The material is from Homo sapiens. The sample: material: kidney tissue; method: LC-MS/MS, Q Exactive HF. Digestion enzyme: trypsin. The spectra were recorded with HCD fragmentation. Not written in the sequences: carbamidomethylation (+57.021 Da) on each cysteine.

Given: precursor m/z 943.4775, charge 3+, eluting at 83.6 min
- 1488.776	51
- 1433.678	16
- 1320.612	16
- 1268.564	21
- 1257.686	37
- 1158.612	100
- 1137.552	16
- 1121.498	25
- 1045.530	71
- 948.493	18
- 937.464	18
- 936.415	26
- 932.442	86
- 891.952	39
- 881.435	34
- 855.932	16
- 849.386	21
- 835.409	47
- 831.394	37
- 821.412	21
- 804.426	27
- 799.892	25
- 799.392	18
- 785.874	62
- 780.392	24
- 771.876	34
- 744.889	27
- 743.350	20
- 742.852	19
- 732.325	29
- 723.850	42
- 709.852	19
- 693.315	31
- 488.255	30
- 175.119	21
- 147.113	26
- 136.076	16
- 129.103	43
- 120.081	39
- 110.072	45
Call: GKPNWEHLNEDLHVLITVEDAQNR as its M+1 isotope
Conf.: 90%
Alternatives: none
Modifications: none
Molecular formula: C123H191N37O40
Monoisotopic mass: 2826.4049 Da
Share of listed intensity explained: 54%
Cleavages seen: 11 of 23
Protein: KH domain-containing RNA-binding protein QKI (QKI, Q96PU8)
Position in protein: 140-163
Precursor neutral mass: 2827.411 Da (M+1 peak)
Residues whose order the peaks leave open: G1-K2, P3-D11, E19-D20, A21-N23
Interpreted peaks:
- 1488.776	51 "n/a"
- 1433.678	16 "b12"
- 1320.612	16 "b11"
- 1268.564	21 "n/a"
- 1257.686	37 "y11"
- 1158.612	100 "y10"
- 1137.552	16 "n/a"
- 1121.498	25 "n/a"
- 1045.530	71 "y9"
- 948.493	18 "b16 2+"
- 937.464	18 "p-NH3 3+"
- 936.415	26 "n/a"
- 932.442	86 "y8"
- 891.952	39 "b15 2+"
- 881.435	34 "y22 3+"
- 855.932	16 "n/a"
- 849.386	21 "n/a"
- 835.409	47 "b14 2+"
- 831.394	37 "y7"
- 821.412	21 "n/a"
- 804.426	27 "n/a"
- 799.892	25 "n/a"
- 799.392	18 "n/a"
- 785.874	62 "b13 2+"
- 780.392	24 "n/a"
- 771.876	34 "n/a"
- 744.889	27 "n/a"
- 743.350	20 "n/a"
- 742.852	19 "n/a"
- 732.325	29 "y6"
- 723.850	42 "n/a"
- 709.852	19 "n/a"
- 693.315	31 "n/a"
- 488.255	30 "y4"
- 175.119	21 "y1"
- 147.113	26 "n/a"
- 136.076	16 "n/a"
- 129.103	43 "n/a"
- 120.081	39 "n/a"
- 110.072	45 "immonium H"